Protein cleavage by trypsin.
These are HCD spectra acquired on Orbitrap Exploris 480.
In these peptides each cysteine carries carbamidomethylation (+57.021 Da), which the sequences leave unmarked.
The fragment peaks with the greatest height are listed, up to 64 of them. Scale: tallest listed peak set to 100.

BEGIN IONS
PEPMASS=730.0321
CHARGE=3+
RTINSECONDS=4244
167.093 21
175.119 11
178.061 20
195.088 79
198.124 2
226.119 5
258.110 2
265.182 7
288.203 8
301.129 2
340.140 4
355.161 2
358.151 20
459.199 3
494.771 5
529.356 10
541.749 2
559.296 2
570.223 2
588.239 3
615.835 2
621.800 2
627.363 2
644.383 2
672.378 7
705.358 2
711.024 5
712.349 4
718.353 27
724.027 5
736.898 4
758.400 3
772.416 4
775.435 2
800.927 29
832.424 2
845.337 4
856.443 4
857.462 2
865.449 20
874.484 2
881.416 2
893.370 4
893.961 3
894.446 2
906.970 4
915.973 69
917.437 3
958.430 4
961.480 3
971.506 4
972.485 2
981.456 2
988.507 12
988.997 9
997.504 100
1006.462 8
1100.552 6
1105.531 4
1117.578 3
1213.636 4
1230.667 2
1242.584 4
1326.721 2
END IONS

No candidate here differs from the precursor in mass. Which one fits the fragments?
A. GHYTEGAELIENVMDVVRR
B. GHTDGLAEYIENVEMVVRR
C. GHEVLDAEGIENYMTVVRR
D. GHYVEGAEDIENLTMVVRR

A, i.e. GHYTEGAELIENVMDVVRR. Ion types: b and y; matched: 23 for A, 5 for B, 5 for C and 7 for D.

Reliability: 99%
Annotated peaks: a2 at 167.093, y1 at 175.119, b2 at 195.088, EGA internal at 258.110, y4 2+ at 265.182, HY internal at 301.129, b3-H2O at 340.140, b3 at 358.151, b4 at 459.199, y8 2+ at 494.771, y4 at 529.356, y9 2+ at 559.296, b5 at 588.239, y10 2+ at 615.835, y5-NH3 at 627.363, y5 at 644.383, y11 2+ at 672.378, y18 3+ at 711.024, prec-H2O 3+ at 724.027, y12 2+ at 736.898, y6-NH3 at 758.400, y13 2+ at 772.416, y14 2+ at 800.927, b8 at 845.337, y15-H2O 2+ at 856.443, y7-NH3 at 857.462, y15 2+ at 865.449, y7 at 874.484, y16-H2O 2+ at 906.970, y16 2+ at 915.973, b9 at 958.430, y8-NH3 at 971.506, y17-H2O 2+ at 988.507, y17-NH3 2+ at 988.997, y17 2+ at 997.504, y9-NH3 at 1100.552, y9 at 1117.578, y10-NH3 at 1213.636, y10 at 1230.667, y11-NH3 at 1326.721